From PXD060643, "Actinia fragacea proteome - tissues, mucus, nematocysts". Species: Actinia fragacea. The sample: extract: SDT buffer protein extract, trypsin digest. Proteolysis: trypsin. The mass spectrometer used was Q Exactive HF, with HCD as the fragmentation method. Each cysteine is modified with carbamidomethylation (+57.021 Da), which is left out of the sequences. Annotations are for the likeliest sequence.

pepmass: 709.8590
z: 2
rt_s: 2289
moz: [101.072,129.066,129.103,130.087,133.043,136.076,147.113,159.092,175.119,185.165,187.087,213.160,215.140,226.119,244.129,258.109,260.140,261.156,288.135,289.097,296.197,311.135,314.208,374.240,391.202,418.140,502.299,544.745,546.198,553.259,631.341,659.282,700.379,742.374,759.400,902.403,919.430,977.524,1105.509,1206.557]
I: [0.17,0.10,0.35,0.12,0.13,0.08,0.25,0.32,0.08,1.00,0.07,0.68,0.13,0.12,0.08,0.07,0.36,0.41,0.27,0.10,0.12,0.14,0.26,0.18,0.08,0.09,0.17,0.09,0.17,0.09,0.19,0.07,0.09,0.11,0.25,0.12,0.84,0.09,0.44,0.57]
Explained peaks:
mz,ion
147.113,y1 +K
261.156,y2 +N
374.240,y3 +I
502.299,y4 +Q
631.341,y5 +E
759.400,y6 +Q
919.430,y7 +C
1105.509,y8 +W
553.259,y8²⁺
1206.557,y9 +T
213.160,b2 +VL
314.208,b3 +T
129.103,y1-H2O
130.087,y1-NH3
244.129,y2-NH3
742.374,y6-NH3
902.403,y7-NH3
544.745,y8-NH3²⁺
296.197,b3-H2O
185.165,a2
215.140,LT internal
258.109,QE internal
260.140,TW-CO internal
288.135,TW internal
289.097,CQ internal
418.140,CQE internal
546.198,CQEQ internal
101.072,Imm-Q
133.043,Imm-C(cam)
159.092,Imm-W
Proposed peptide: VLTWCQEQINK
Confidence: very high, 99%
Share of listed intensity explained: 90%
Measured neutral mass: 1417.703 Da